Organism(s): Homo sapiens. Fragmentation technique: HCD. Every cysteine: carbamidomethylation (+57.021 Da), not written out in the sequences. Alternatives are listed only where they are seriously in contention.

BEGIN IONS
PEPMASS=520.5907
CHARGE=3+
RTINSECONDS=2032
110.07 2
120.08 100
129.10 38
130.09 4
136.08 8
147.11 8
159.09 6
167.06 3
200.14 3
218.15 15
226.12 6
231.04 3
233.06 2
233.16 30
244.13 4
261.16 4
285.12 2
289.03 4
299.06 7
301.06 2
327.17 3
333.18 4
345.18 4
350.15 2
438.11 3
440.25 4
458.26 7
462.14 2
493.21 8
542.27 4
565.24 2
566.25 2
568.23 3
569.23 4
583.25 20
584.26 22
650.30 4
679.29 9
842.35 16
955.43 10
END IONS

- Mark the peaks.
  147.11 y1+ +K | 218.15 y2+ +A | 333.18 y3+ +D | 493.21 y4+ +C | 679.29 y5+ +W | 842.35 y6+ +Y | 955.43 y7+ +L | 542.27 y8++ +K | 650.30 y10++ +TD | 261.16 b2+ +FL | 129.10 y1-H2O+ | 130.09 y1-NH3+ | 200.14 y2-H2O+ | 233.16 a2+ | 244.13 internal-DK | 327.17 internal-TDK-H2O | 345.18 internal-TDK | 350.15 internal-YW | 458.26 internal-LTDK | 462.14 internal-WCD | 120.08 imm(F) | 136.08 imm(Y) | 159.09 imm(W)

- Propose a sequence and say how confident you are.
  #1 FLTDKLYWCDAK (0.99)

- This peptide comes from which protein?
  Pro-epidermal growth factor (EGF, P01133), residues 651 to 662.